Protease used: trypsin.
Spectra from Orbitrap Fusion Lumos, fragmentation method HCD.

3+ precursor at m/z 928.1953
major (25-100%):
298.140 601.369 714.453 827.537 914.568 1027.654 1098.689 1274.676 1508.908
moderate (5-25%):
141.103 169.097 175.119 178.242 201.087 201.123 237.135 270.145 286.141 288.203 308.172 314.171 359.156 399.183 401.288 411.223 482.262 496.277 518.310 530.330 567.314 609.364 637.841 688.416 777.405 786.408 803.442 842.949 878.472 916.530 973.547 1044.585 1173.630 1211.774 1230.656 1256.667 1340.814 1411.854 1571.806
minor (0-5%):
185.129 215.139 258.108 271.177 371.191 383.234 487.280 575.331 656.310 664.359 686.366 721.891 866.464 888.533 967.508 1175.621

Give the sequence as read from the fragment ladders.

Precursor m/z = 928.1953, charge = 3+, neutral mass = 2781.564 Da.

y ladder, starting at 19.018 for water plus a proton, read from the C-terminus:
y1 175.119: +156.101 = R
y2 288.203: +113.084 = L/I
y3 401.288: +113.085 = L/I
y4 530.330: +129.042 = E
y5 601.369: +71.039 = A
y6 714.453: +113.084 = L/I
y7 827.537: +113.084 = L/I
y8 914.568: +87.031 = S
y9 1027.654: +113.086 = L/I
y10 1098.689: +71.035 = A
y11 1211.774: +113.085 = L/I
y12 1340.814: +129.040 = E
y13 1411.854: +71.040 = A
y14 1508.908: +97.054 = P
What remains between the final y ion and the whole peptide (MH+)? 1273.66 = a gap that this step does not resolve

The b ions, taken from the N-terminus, build up from a proton (1.007):
b2 237.135: +236.128 = perhaps H + V (order unknown)
b3 308.172: +71.037 = A
b5 518.310: +210.138 = perhaps L/I + P (order unknown)
b6 575.331: +57.021 = G
b7 688.416: +113.085 = L/I
b8 803.442: +115.026 = D
b9 916.530: +113.088 = L/I
b10 973.547: +57.017 = G
b11 1044.585: +71.038 = A
b12 1173.630: +129.045 = E
b13 1274.676: +101.046 = T
b? 1571.806: +297.130 = a gap that this step does not resolve

Reading, N- to C-terminus: [236.128 Da]A[210.138 Da]GLDLGAETPAELALSLLAELLR (unresolved stretches are given as masses). Any L could be I.

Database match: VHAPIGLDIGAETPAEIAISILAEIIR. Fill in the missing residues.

VH weighs 236.127, for the gap of 236.128.
PI weighs 210.137, for the gap of 210.138.
The whole peptide comes to 2781.564 Da, against 2781.564 measured.

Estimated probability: 99%
Assignments: y8 = 914.568, y10 = 1098.689, y9 = 1027.654, y6 = 714.453, internal PAE = 298.140, y5 = 601.369, y7 = 827.537, y14 = 1508.908, b13 = 1274.676, b8 = 803.442, b9 = 916.530, y11 = 1211.774, b3 = 308.172, b12 = 1173.630, y4 = 530.330, b16^2+ = 786.408, b13-H2O = 1256.667, y1 = 175.119, b2 = 237.135, internal AP = 169.097, b11 = 1044.585, b10 = 973.547, internal PIGLD = 496.277, internal PAEIA = 482.262, y3 = 401.288, b7 = 688.416, internal PAEI = 411.223, b16 = 1571.806, y12 = 1340.814, internal TPA = 270.145, b5 = 518.310, y2 = 288.203, b13^2+ = 637.841, y13 = 1411.854, internal AP-CO = 141.103, internal AEI = 314.171, b18^2+ = 878.472, b16-H2O^2+ = 777.405, b17^2+ = 842.949, internal GLD = 286.141, internal PIGLDI = 609.364, internal AE = 201.087, internal GAET = 359.156, internal IS = 201.123, b10^2+ = 487.280, b15^2+ = 721.891, b6 = 575.331, internal IA = 185.129, y2-NH3 = 271.177, internal GAE = 258.108, internal IGAE = 371.191, a9 = 888.533, b14^2+ = 686.366